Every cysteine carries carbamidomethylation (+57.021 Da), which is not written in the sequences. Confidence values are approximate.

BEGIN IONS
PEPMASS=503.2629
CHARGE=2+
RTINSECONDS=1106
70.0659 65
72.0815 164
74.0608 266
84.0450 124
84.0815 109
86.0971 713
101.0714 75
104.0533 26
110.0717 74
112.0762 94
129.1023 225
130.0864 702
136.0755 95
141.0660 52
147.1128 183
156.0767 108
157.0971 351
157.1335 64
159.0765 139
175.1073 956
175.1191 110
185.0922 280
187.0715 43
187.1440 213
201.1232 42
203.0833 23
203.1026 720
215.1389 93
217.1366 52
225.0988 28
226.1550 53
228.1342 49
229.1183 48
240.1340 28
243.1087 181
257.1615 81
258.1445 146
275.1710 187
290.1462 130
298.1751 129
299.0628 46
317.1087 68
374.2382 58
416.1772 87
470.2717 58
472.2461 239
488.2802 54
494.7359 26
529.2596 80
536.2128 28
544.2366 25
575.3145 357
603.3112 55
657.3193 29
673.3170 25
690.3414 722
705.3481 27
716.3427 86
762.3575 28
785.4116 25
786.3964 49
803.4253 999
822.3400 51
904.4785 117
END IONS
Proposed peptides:
1. TTLDSNVQK - 0.99
Elemental formula: C41H72N12O17; Monoisotopic mass: 1004.5138 Da; Intensity explained: 77%; Backbone bonds with an ion: 8 of 8; Observed mass: 1004.511 Da; Residues whose order the peaks leave open: none
Peaks accounted for:
72.0815  V immonium
74.0608  a1
84.0450  Q-NH3 immonium
84.0815  K-NH3 immonium
86.0971  L/I immonium
101.0714  Q immonium
129.1023  y1-H2O
130.0864  y1-NH3
147.1128  y1
175.1073  a2
185.0922  b2-H2O
187.1440  int(TL-CO)
201.1232  int(LD-CO)
203.1026  b2
215.1389  int(TL)
228.1342  int(VQ)
229.1183  int(LD)
257.1615  y2-H2O
258.1445  y2-NH3
275.1710  y2
298.1751  b3-H2O
317.1087  int(DSN)
374.2382  y3
416.1772  int(DSNV)
470.2717  y4-H2O
488.2802  y4
575.3145  y5
673.3170  y6-NH3
690.3414  y6
785.4116  y7-H2O
786.3964  y7-NH3
803.4253  y7
904.4785  y8

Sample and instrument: Biological source: Methylocystis hydrogenophila. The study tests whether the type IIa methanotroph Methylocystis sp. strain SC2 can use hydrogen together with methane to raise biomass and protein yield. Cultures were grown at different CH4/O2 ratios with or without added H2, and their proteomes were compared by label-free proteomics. Sample conditions: strain: SC2; material: cells. Digestion was done with trypsin. The data come from Q Exactive.